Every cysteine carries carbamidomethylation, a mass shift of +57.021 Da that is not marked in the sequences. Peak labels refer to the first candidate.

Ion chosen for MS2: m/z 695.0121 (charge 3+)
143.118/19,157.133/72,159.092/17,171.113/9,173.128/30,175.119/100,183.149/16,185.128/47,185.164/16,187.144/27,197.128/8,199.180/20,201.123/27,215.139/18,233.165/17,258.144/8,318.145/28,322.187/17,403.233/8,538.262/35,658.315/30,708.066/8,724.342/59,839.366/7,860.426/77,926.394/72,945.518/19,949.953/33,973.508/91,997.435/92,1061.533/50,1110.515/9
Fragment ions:
* 175.119 = y1 +R
* 538.262 = y4 +YAE
* 724.342 = y5 +W
* 839.366 = y6 +D
* 926.394 = y7 +S
* 997.435 = y8 +A
* 1110.515 = y9 +L
* 949.953 = y15²⁺
* 185.128 = b2 +AL
* 860.426 = b7
* 973.508 = b8 +I
* 157.133 = a2
* 945.518 = a8
* 159.092 = immonium W
Ranked matches:
  ALFERENILASDWYAER, 99%
Chemical formula: C94H139N25O29
Monoisotopic mass: 2082.0171 Da
Explained intensity: 67%
Observed mass: 2082.014 Da
Stretches of unproven order: A1-L2, F3-N7, Y14-E16

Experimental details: Sample details: organism: Homo sapiens; material: dental calculus (ancient). The proteins were cleaved with trypsin. The instrument in this experiment was Q Exactive HF.